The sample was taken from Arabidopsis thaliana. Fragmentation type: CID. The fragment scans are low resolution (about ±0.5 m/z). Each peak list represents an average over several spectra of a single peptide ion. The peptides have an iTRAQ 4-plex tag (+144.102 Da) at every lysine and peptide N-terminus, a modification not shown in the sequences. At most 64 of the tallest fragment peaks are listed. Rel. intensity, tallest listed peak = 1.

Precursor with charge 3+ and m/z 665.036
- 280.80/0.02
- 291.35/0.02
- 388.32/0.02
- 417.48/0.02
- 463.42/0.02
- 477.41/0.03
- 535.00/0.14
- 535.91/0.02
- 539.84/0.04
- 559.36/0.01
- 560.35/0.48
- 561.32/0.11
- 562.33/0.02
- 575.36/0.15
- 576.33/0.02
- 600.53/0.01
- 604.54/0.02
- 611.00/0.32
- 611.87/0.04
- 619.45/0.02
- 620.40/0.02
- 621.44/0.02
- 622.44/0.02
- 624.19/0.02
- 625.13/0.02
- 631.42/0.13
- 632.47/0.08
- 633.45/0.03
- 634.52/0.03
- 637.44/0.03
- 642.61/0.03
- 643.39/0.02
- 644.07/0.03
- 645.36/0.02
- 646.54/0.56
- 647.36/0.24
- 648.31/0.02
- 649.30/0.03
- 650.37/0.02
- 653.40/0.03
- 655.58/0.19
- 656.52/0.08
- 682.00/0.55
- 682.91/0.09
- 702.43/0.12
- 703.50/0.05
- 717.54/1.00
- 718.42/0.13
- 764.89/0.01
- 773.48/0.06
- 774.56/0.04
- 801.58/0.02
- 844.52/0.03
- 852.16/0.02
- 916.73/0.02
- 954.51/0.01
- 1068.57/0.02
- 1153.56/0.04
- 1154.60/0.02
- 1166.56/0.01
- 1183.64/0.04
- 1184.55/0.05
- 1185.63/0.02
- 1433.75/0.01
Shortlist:
* AEKTDSSAAAAAAPATK (99%)
Mods: only the fixed ones
Intensity explained: 66%
Taxon: Arabidopsis thaliana
Order taken from the database: A1-A8, P14-K17
Marked peaks:
| m/z | ion |
|---|---|
| 539.84 | b8²⁺ |
| 560.35 | y4 |
| 561.32 | y4+i |
| 575.36 | b9²⁺ |
| 611.00 | b10²⁺ |
| 631.42 | y5 |
| 637.44 | b11-H2O²⁺ |
| 646.54 | b11²⁺ |
| 682.00 | b12²⁺ |
| 702.43 | y6 |
| 703.50 | y6+i |
| 717.54 | b13²⁺ |
| 773.48 | y7 |
| 844.52 | y8 |
| 1433.75 | b13 |